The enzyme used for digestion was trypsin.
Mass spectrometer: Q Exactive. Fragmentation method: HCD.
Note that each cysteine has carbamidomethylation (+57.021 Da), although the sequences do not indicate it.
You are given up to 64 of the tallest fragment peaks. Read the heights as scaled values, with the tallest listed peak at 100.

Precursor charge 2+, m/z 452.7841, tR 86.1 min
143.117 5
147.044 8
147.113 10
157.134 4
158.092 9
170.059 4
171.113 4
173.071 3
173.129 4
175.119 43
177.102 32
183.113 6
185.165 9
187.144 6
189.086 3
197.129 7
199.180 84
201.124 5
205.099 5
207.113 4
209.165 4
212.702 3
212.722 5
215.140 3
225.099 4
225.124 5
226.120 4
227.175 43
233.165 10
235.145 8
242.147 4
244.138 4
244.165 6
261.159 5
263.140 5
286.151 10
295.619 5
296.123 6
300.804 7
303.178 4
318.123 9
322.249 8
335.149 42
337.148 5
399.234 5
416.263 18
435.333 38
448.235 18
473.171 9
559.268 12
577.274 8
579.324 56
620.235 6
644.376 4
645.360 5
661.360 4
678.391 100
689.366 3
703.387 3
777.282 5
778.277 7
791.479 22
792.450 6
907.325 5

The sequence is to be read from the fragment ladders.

With a charge of 2+, the precursor at m/z 452.7841 amounts to 903.554 Da as a neutral molecule.

From a start of water plus a proton (19.018), the y ions read from the C-terminal end:
y1 175.119: +156.101 = R
y2 303.178: +128.059 = Q
y3 416.263: +113.085 = L/I
y4 579.324: +163.061 = Y
y5 678.391: +99.067 = V
y6 791.479: +113.088 = L/I
Subtract the last y ion from the whole peptide (MH+): 113.08 = L/I

LLVYLQR matches; calculated mass 903.554 Da. These steps cannot tell L from I.

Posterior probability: 99%
Matched peaks:
* 158.092 = y1-NH3
* 175.119 = y1
* 199.180 = a2
* 209.165 = b2-H2O
* 227.175 = b2
* 235.145 = int(VY-CO)
* 263.140 = int(VY)
* 286.151 = y2-NH3
* 303.178 = y2
* 399.234 = y3-NH3
* 416.263 = y3
* 579.324 = y4
* 661.360 = y5-NH3
* 678.391 = y5
* 791.479 = y6